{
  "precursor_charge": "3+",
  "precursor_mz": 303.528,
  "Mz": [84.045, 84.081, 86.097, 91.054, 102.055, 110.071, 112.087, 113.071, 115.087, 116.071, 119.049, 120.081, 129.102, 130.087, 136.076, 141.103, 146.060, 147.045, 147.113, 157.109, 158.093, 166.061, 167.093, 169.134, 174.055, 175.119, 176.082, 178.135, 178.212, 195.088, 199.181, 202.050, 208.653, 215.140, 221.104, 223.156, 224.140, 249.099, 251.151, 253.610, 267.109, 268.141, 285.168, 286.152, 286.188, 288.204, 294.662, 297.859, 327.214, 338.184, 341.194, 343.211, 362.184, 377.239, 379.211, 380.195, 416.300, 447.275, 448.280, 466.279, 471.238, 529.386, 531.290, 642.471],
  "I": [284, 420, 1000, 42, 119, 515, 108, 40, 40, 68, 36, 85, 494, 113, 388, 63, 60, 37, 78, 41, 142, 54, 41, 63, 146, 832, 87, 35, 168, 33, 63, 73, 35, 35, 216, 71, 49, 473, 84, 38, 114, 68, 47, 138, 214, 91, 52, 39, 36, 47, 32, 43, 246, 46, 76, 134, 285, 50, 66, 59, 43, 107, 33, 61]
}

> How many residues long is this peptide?
Its length is 7 residues.

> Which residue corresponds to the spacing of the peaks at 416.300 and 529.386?
Subtraction gives 113.086, which matches the residue mass of leucine or isoleucine (L/I) (113.084).

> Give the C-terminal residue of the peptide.
Arginine, written R.

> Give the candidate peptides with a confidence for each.
1. (ac)-SLHLLKR - probable

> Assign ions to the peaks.
y1 at 175.119 | y3 at 416.300 | y3^2 at 208.653 | y4 at 529.386 | b3 at 380.195 | y1-H2O at 157.109 | y1-NH3 at 158.093 | y2-NH3 at 286.188 | b3-H2O at 362.184 | a1 at 102.055 | a2 at 215.140 | LH-CO internal at 223.156 | LH internal at 251.151 | K-NH3 immonium at 84.081 | L/I immonium at 86.097 | H immonium at 110.071 | R-NH3 immonium at 112.087

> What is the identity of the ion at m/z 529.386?
The annotation at m/z 529.386 is y4, which stands for the last 4 residues (LLKR), charge 1+.

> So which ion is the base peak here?
Ion: L/I immonium. m/z: 86.097. Corresponds to the immonium ion of leucine or isoleucine.

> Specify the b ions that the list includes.
b3.

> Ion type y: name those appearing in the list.
y1, y3 and y4.